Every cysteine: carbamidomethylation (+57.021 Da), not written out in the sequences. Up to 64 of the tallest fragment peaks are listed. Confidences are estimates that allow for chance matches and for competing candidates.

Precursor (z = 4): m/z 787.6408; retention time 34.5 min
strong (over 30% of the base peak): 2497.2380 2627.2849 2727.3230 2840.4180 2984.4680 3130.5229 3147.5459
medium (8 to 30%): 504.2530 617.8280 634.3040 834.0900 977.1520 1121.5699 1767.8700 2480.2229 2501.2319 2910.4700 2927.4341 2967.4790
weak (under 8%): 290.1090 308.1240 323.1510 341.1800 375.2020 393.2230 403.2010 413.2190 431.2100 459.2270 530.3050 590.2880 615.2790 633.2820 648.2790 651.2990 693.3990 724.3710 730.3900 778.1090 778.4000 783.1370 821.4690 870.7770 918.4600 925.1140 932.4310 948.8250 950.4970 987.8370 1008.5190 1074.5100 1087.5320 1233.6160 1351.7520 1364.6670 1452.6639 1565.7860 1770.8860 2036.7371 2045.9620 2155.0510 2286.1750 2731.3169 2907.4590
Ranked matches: {"YGSLTEPNIKYNPDTGYLNGEQYNIRK": "99%"}
Precursor error: +1.0 ppm
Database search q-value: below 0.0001
Species: Flavobacterium johnsoniae
Residues the ladder does not order: T5-E6, P7-N8, I9-N12, P13-D14, T15-Y17, N19-G20, Y23-K27
Peak annotations: 693.3990 y5; 821.4690 y6; 950.4970 y7; 1121.5699 y9; 617.8280 y10++; 778.4000 y13++; 1767.8700 y15; 2286.1750 y19; 2497.2380 y21; 2727.3230 y23; 2840.4180 y24; 2927.4341 y25; 2984.4680 y26; 308.1240 b3; 651.2990 b6; 2155.0510 y18-H2O; 2480.2229 y21-NH3; 2910.4700 y25-NH3; 2967.4790 y26-NH3; 290.1090 b3-H2O; 403.2010 b4-H2O; 504.2530 b5-H2O; 633.2820 b6-H2O; 783.1370 precursor-H2O++++; 3147.5459 precursor; 431.2100 SLTE internal; 730.3900 PNIKYN internal

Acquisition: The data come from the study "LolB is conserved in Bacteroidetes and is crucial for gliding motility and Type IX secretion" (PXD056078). Origin (species): Flavobacterium johnsoniae. Proteolysis: trypsin. Instrument: timsTOF Pro.